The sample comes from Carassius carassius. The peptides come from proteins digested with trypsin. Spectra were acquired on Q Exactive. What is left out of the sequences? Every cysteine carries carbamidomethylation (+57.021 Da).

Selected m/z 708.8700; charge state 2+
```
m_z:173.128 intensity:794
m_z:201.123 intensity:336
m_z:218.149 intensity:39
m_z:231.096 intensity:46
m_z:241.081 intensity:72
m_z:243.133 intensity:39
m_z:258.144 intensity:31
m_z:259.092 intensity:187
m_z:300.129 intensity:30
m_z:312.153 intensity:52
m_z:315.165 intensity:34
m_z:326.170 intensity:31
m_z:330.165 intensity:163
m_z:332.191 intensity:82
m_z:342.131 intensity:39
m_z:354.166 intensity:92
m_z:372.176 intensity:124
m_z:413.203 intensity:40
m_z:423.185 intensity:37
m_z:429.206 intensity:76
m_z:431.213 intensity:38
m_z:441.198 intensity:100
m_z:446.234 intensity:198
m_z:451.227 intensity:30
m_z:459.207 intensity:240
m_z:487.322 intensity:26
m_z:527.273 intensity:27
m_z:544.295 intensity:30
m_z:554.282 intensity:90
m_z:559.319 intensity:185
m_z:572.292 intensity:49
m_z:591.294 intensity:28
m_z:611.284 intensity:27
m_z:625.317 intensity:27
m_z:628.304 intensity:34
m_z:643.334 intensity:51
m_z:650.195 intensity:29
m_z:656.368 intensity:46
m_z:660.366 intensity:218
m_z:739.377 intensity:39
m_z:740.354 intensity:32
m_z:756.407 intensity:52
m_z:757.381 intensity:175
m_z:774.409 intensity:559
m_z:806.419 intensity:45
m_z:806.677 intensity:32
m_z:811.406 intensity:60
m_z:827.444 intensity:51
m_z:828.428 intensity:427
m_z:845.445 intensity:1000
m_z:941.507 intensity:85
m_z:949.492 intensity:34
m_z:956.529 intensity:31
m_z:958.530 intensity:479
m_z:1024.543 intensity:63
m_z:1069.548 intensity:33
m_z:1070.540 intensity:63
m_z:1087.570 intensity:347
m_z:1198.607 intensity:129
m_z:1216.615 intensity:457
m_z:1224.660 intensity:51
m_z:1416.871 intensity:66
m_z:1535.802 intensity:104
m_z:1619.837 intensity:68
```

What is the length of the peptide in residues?
A total of 13 residues.

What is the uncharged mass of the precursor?
M = (m/z − 1.00728) × 2 = 1415.725 Da.

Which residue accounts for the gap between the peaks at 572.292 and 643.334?
The gap comes to 71.042. The residue that fits is alanine (A), residue mass 71.037.

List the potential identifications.
SIEELANTLNNAK (99%)

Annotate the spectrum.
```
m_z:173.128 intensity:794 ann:a2
m_z:201.123 intensity:336 ann:b2
m_z:218.149 intensity:39 ann:y2
m_z:231.096 intensity:46 ann:internal EE-CO
m_z:241.081 intensity:72 ann:internal EE-H2O
m_z:243.133 intensity:39 ann:internal IE
m_z:258.144 intensity:31 ann:unassigned
m_z:259.092 intensity:187 ann:internal EE
m_z:300.129 intensity:30 ann:internal NNA
m_z:312.153 intensity:52 ann:b3-H2O
m_z:315.165 intensity:34 ann:y3-NH3
m_z:326.170 intensity:31 ann:unassigned
m_z:330.165 intensity:163 ann:b3
m_z:332.191 intensity:82 ann:y3
m_z:342.131 intensity:39 ann:unassigned
m_z:354.166 intensity:92 ann:internal IEE-H2O
m_z:372.176 intensity:124 ann:internal IEE
m_z:413.203 intensity:40 ann:unassigned
m_z:423.185 intensity:37 ann:unassigned
m_z:429.206 intensity:76 ann:y4-NH3
m_z:431.213 intensity:38 ann:a4
m_z:441.198 intensity:100 ann:b4-H2O
m_z:446.234 intensity:198 ann:y4
m_z:451.227 intensity:30 ann:unassigned
m_z:459.207 intensity:240 ann:b4
m_z:487.322 intensity:26 ann:unassigned
m_z:527.273 intensity:27 ann:unassigned
m_z:544.295 intensity:30 ann:y10++
m_z:554.282 intensity:90 ann:b5-H2O
m_z:559.319 intensity:185 ann:y5
m_z:572.292 intensity:49 ann:b5
m_z:591.294 intensity:28 ann:unassigned
m_z:611.284 intensity:27 ann:unassigned
m_z:625.317 intensity:27 ann:b6-H2O
m_z:628.304 intensity:34 ann:unassigned
m_z:643.334 intensity:51 ann:b6
m_z:650.195 intensity:29 ann:unassigned
m_z:656.368 intensity:46 ann:unassigned
m_z:660.366 intensity:218 ann:y6
m_z:739.377 intensity:39 ann:unassigned
m_z:740.354 intensity:32 ann:unassigned
m_z:756.407 intensity:52 ann:unassigned
m_z:757.381 intensity:175 ann:unassigned
m_z:774.409 intensity:559 ann:y7
m_z:806.419 intensity:45 ann:unassigned
m_z:806.677 intensity:32 ann:unassigned
m_z:811.406 intensity:60 ann:unassigned
m_z:827.444 intensity:51 ann:unassigned
m_z:828.428 intensity:427 ann:unassigned
m_z:845.445 intensity:1000 ann:y8
m_z:941.507 intensity:85 ann:y9-NH3
m_z:949.492 intensity:34 ann:unassigned
m_z:956.529 intensity:31 ann:unassigned
m_z:958.530 intensity:479 ann:y9
m_z:1024.543 intensity:63 ann:unassigned
m_z:1069.548 intensity:33 ann:unassigned
m_z:1070.540 intensity:63 ann:y10-NH3
m_z:1087.570 intensity:347 ann:y10
m_z:1198.607 intensity:129 ann:y11-H2O
m_z:1216.615 intensity:457 ann:y11
m_z:1224.660 intensity:51 ann:unassigned
m_z:1416.871 intensity:66 ann:unassigned
m_z:1535.802 intensity:104 ann:unassigned
m_z:1619.837 intensity:68 ann:unassigned
```